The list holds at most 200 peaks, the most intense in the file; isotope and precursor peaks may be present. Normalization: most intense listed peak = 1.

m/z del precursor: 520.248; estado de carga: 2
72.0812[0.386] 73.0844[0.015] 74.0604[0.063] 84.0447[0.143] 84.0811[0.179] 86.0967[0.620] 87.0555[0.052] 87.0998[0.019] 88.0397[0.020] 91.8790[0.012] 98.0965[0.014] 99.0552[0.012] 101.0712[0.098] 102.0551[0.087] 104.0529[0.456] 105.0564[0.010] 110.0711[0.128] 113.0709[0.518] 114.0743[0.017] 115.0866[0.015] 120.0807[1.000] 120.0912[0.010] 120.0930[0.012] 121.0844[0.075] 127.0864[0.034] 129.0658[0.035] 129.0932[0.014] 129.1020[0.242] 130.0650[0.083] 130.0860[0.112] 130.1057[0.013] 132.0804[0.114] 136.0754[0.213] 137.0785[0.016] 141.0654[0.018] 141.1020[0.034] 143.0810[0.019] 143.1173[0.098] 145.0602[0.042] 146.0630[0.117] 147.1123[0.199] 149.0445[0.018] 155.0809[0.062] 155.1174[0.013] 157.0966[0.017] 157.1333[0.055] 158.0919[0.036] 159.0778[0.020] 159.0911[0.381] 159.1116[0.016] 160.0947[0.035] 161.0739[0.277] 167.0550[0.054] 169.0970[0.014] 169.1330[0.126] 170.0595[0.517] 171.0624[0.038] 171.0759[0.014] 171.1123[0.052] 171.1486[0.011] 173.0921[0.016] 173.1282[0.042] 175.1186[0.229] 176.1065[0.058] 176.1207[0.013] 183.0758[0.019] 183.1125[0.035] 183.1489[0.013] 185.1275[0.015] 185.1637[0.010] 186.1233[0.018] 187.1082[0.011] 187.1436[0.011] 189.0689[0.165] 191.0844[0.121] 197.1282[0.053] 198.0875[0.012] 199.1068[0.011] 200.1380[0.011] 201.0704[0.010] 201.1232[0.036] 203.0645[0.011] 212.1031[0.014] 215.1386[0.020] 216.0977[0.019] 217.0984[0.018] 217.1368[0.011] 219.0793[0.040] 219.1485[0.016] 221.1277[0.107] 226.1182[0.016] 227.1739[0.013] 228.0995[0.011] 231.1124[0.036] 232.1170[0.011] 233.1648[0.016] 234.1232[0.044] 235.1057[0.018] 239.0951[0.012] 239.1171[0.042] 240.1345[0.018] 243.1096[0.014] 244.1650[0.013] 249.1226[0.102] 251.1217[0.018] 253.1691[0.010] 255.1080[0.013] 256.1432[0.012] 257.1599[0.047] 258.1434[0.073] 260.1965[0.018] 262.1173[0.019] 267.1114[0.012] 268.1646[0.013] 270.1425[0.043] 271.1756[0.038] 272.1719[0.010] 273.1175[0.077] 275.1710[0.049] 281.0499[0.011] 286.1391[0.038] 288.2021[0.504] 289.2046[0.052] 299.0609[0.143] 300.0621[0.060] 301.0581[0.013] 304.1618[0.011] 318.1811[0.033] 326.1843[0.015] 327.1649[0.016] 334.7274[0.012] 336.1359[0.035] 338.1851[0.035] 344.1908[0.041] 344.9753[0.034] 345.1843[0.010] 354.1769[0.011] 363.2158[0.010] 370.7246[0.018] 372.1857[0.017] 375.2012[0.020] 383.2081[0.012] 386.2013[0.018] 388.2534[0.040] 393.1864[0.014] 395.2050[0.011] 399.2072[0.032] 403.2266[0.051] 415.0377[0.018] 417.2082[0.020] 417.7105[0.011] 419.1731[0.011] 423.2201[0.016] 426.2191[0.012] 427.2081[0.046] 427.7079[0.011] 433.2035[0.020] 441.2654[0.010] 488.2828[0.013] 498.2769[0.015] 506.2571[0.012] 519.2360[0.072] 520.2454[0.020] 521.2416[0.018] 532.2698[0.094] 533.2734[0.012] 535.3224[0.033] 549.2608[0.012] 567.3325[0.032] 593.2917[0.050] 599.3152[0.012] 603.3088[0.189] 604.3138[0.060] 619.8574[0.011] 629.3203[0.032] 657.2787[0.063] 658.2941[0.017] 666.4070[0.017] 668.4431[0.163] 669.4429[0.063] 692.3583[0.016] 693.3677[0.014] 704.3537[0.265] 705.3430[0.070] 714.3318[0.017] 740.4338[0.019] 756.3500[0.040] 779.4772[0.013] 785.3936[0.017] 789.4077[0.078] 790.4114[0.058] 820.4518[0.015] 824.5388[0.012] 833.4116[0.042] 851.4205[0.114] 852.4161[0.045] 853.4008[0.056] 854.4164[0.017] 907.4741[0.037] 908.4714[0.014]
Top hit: GMFTAEDLR
P(correct): 0.99
Not ruled out: none found
Theoretical neutral mass: 1038.4804 Da; Share of listed intensity explained: 38%; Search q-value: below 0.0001; Source protein: V-type proton ATPase subunit F (ATP6V1F, Q16864); Protein's organism: Homo sapiens; Order taken from the database: G1-M2
Ion assignments:
74.06	imm T
84.04	imm E-H2O
86.10	imm L/I
87.10	imm L/I isotope
88.04	imm D
102.06	imm E
104.05	imm M
105.06	imm M isotope
120.08	imm F
121.08	imm F isotope
158.09	y1-NH3+
161.07	a2+
175.12	y1+
176.12	y1+ isotope
189.07	b2+
271.18	y2-NH3+
288.20	y2+
289.20	y2+ isotope
336.14	b3+
386.20	y3-NH3+
403.23	y3+
417.21	y7-H2O++
417.71	y7-H2O++ isotope
419.17	b4-H2O+
426.22	y7++
520.25	precursor++
532.27	y4+
533.27	y4+ isotope
603.31	y5+
604.31	y5+ isotope
704.35	y6+
833.41	y7-H2O+
851.42	y7+
852.42	y7+ isotope

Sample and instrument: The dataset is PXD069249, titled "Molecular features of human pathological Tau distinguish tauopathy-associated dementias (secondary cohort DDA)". The biological source of the sample is Homo sapiens. The sample: material: brain tissue, Brodmann area 39; extract: sarkosyl-insoluble fraction; clinical group: progressive supranuclear palsy. The digestion used trypsin. Acquisition details: instrument Q Exactive HF, fragmentation HCD.